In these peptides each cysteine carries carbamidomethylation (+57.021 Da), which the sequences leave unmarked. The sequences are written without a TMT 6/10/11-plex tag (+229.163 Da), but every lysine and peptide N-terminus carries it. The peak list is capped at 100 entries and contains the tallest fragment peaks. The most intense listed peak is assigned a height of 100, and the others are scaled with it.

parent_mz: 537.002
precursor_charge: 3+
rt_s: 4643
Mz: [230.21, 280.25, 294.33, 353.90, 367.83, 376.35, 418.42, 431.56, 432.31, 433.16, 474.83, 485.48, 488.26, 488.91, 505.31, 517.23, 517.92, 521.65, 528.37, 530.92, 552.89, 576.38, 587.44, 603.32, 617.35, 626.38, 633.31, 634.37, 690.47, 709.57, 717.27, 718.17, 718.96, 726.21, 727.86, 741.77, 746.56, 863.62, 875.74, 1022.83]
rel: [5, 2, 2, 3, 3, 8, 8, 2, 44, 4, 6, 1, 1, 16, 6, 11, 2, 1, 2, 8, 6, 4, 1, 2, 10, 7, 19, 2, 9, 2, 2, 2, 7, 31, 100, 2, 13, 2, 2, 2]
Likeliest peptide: KFELGAEK (0.99)
Mods: only the fixed ones
Elemental formula: C66[13C]12H128N13[15N]3O19
Intensity explained: 41%
Bond coverage: 7 of 7
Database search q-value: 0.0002
From protein: Ribosomal protein L36A (PAPYR_417, A0ABQ8UYG6)
Protein's organism: Paratrimastix pyriformis
What each peak is: 432.31 (b3 2+), 633.31 (y4), 488.91 (b4 2+), 746.56 (y5), 517.23 (b5 2+), 617.35 (b7 2+), 376.35 (y1), 505.31 (y2), 552.89 (b6 2+), 576.38 (y3), 367.83 (b2 2+), 294.33 (b1 2+), 863.62 (b3), 634.37 (y4 M+1), 587.44 (b1)

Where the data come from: Taxonomy: Paratrimastix pyriformis. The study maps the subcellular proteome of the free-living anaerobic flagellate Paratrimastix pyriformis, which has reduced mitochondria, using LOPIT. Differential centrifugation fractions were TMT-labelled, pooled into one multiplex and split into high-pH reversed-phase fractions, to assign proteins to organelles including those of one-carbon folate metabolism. Experimental condition: material: cells; tmt channels: differential centrifugation subcellular fractions (LOPIT). The digest was prepared with trypsin. For these measurements the instrument was Orbitrap Fusion and fragmentation was done by CID. Fragment masses are of low resolution, good to about 0.5 m/z.